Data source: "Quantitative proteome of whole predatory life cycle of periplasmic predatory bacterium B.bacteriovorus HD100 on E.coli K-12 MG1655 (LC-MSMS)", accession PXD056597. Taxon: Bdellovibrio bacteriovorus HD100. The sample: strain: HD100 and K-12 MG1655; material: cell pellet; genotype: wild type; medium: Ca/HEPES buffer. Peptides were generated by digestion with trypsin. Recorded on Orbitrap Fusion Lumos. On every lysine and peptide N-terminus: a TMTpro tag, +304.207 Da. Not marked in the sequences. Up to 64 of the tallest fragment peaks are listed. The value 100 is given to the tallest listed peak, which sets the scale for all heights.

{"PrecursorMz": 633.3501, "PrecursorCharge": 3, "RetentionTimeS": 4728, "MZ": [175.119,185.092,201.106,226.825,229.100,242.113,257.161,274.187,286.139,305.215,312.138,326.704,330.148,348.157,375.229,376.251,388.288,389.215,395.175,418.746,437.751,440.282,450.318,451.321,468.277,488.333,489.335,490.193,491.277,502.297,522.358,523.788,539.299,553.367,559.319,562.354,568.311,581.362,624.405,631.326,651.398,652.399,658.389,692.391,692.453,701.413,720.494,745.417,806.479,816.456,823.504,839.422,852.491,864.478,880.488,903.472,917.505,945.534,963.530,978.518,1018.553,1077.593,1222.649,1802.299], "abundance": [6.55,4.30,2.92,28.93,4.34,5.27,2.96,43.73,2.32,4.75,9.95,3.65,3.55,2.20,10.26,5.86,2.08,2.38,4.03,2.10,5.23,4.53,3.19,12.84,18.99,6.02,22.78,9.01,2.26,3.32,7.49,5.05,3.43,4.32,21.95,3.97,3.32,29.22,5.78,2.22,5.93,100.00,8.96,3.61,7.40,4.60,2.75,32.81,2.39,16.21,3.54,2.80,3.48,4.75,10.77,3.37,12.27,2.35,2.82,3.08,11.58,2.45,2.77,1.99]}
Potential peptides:
1) YLAPMTTASVGLDVR | 0.99
Mods: only the fixed ones
Elemental formula: C78[13C]7H141N19[15N]2O25S
Monoisotopic mass: 1897.0304 Da
Error: -1.0 ppm
Matched intensity: 64%
Cleavages seen: 13 of 14
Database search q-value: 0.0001
Protein's organism: Bdellovibrio bacteriovorus
Precursor neutral mass: 1897.028 Da
Fragment annotation:
| m/z | ion |
|---|---|
| 175.12 | y1 |
| 274.19 | y2 |
| 389.22 | y3 |
| 502.30 | y4 |
| 559.32 | y5 |
| 658.39 | y6 |
| 745.42 | y7 |
| 816.46 | y8 |
| 917.51 | y9 |
| 1018.55 | y10 |
| 468.28 | b1 |
| 581.36 | b2 |
| 652.40 | b3 |
| 880.49 | b5 |
| 257.16 | y2-NH3 |
| 963.53 | b6-H2O |
| 1222.65 | b9-H2O |
| 440.28 | a1 |
| 553.37 | a2 |
| 624.41 | a3 |
| 852.49 | a5 |
| 201.11 | internal PM-CO |
| 229.10 | internal PM |
| 286.14 | internal GLD |
| 312.14 | internal PMT-H2O |
| 330.15 | internal PMT |
| 305.22 | intact tag |